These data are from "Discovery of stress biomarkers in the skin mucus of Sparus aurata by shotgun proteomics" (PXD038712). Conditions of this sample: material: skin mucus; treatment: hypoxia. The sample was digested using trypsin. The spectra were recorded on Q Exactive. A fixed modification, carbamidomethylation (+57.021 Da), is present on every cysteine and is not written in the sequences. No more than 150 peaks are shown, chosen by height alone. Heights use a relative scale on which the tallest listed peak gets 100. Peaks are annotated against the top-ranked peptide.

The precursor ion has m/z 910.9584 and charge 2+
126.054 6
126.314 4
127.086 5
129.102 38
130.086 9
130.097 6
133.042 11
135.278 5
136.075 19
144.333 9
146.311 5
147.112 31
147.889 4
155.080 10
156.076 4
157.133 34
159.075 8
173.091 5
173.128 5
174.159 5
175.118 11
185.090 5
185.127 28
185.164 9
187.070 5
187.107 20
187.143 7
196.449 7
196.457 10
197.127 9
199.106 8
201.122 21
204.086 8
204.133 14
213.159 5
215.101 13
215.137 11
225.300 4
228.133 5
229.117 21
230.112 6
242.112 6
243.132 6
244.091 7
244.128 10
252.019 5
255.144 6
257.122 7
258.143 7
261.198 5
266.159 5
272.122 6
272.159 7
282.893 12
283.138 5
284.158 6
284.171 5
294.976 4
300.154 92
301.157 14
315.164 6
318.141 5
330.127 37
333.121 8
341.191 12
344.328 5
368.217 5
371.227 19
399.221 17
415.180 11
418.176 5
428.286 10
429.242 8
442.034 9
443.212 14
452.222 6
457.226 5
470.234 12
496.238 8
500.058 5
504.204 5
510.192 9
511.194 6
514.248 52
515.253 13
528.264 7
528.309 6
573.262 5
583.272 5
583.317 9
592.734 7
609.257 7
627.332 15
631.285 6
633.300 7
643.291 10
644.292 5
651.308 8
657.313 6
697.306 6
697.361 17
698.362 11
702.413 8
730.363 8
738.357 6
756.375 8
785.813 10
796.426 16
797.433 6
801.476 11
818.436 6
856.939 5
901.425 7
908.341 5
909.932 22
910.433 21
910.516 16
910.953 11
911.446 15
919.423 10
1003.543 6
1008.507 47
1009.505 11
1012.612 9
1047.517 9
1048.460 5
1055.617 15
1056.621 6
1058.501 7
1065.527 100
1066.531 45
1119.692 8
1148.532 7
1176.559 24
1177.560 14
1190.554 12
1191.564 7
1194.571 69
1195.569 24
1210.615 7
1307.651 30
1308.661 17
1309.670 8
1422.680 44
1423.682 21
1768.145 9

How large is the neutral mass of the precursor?
1819.902 Da, which is the difference m/z − 1.00728 multiplied by 2.

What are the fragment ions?
127.086 internal GP-CO
129.102 y(1)-H2O
130.086 y(1)-NH3
147.112 y(1)
155.080 internal GP
157.133 a(2)
159.075 internal EG-CO
185.127 b(2)
187.070 internal EG
187.107 internal DV-CO
201.122 internal ID-CO
215.101 internal DV
215.137 internal IE-CO
228.133 internal NI
229.117 internal ID
243.132 internal IE
266.159 y(2)-H2O
272.159 a(3)
284.171 y(2)
300.154 b(3)
301.157 b(3) iso1
330.127 internal DVD
341.191 y(3)
371.227 a(4)
399.221 b(4)
415.180 internal DIEG
443.212 internal IDVD
452.222 y(4)-H2O
457.226 internal VDIE
470.234 y(4)
496.238 b(5)-H2O
514.248 b(5)
515.253 b(5) iso1
583.317 y(5)
627.332 b(6)
697.361 y(6)
698.362 y(6) iso1
738.357 b(7)-H2O
756.375 b(7)
796.426 y(7)
797.433 y(7) iso1
910.953 parent++
911.446 parent++ iso1
1008.507 y(9)
1009.505 y(9) iso1
1047.517 y(10)-H2O
1065.527 y(10)
1066.531 y(10) iso1
1176.559 y(11)-H2O
1177.560 y(11)-H2O iso1
1194.571 y(11)
1195.569 y(11) iso1
1307.651 y(12)
1308.661 y(12) iso1
1309.670 y(12) iso2
1422.680 y(13)
1423.682 y(13) iso1

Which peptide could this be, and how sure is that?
{"AIDVDIEGPDVNIEGHK": "98%"}

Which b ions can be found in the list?
b2, b3, b4, b5, b6 and b7.